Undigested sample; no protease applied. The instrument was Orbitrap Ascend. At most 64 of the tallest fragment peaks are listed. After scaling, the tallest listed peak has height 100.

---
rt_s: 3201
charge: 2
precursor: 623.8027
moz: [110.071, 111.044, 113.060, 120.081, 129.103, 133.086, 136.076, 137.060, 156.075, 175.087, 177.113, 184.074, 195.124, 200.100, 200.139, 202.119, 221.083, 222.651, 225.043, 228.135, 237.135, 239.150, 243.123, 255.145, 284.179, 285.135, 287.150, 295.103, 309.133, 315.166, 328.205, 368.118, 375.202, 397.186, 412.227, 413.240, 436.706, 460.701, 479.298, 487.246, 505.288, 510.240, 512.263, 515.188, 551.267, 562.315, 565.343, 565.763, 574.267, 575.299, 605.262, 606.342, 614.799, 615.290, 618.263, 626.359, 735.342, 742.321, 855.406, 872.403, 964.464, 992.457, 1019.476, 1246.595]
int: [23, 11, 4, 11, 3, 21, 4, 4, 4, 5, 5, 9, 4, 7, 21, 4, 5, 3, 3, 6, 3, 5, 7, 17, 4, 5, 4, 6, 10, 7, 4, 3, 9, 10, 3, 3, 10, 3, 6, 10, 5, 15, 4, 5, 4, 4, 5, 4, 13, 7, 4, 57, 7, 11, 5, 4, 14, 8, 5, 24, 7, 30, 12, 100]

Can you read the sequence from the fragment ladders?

Charge 2+ and m/z 623.8027 put the neutral mass of the precursor at 1245.591 Da.

The y-ion series, read from the C-terminus, with a start of 19.018 (water plus a proton):
y2 255.145: +236.127 = a gap (could be H + V, in either order)
y4 505.288: +250.143 = a gap (could be H + L/I, in either order)
y6 735.342: +230.054 = perhaps D + D
y7 872.403: +137.061 = H
y8 1019.476: +147.073 = F
Spacing between the final y ion and MH+: 227.12 = a gap (could be A + R, or L/I + N, or Q + V, in either order)

b ladder as read from the N-terminus, with a proton (1.007) as the base:
b2 228.135: +227.128 = a gap (could be A + R, or L/I + N, or Q + V, in either order)
b3 375.202: +147.067 = F
b4 512.263: +137.061 = H
b6 742.321: +230.058 = perhaps D + D
b7 855.406: +113.085 = L/I
b8 992.457: +137.051 = H
Step from the final b ion to the whole peptide (MH+ - H2O): 236.13 = a gap (could be H + V, in either order)

Result: (227.128 Da)FH(230.058 Da)LH(236.127 Da), incomplete where a mass is shown. Each L may be isoleucine.

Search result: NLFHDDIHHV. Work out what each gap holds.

- NL: calculated 227.127, observed 227.128
- DD: calculated 230.054, observed 230.058
- HV: calculated 236.127, observed 236.127
Total: 1245.589 Da calculated, 1245.591 Da from the precursor.

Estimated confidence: 99%
Ions assigned: 110.071: imm. H, 120.081: imm. F, 200.139: a2, 228.135: b2, 237.135: y2-H2O, 255.145: y2, 368.118: internal HDD, 375.202: b3, 436.706: y7²⁺, 505.288: y4, 510.240: y8²⁺, 512.263: b4, 515.188: internal FHDD, 614.799: precursor-H2O²⁺, 615.290: precursor-NH3²⁺, 735.342: y6, 742.321: b6, 855.406: b7, 872.403: y7, 964.464: a8, 992.457: b8, 1019.476: y8, 1246.595: precursor